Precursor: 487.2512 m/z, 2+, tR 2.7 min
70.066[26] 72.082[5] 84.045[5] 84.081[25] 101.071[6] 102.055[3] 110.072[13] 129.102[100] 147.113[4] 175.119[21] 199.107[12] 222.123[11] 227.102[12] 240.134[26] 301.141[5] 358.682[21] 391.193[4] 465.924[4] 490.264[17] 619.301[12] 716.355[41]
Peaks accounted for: 175.119 [y1], 391.193 [y3], 490.264 [y4], 619.301 [y5], 716.355 [y6], 358.682 [y6++], 240.134 [b2-H2O], 102.055 [a1], 199.107 [int. PE-CO], 227.102 [int. PE], 70.066 [immonium P], 72.082 [immonium V], 84.045 [immonium E-H2O], 84.081 [immonium K-NH3]
Top hit: EKPEVTDR 90%
PTMs: none
Elemental formula: C40H68N12O16
Share of listed intensity explained: 62%
Cleavages seen: 5 of 7
Neutral mass: 972.488 Da

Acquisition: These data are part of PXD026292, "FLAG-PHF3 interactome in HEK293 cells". The sample material stems from Homo sapiens. Sample details: strain: HEK293T; material: cells (anti-FLAG immunoprecipitate); time: 48 h after transfection; extract: glycine eluate, trypsin digest. The protease used was trypsin. Peptides were fragmented with HCD and the spectra were recorded on Q Exactive.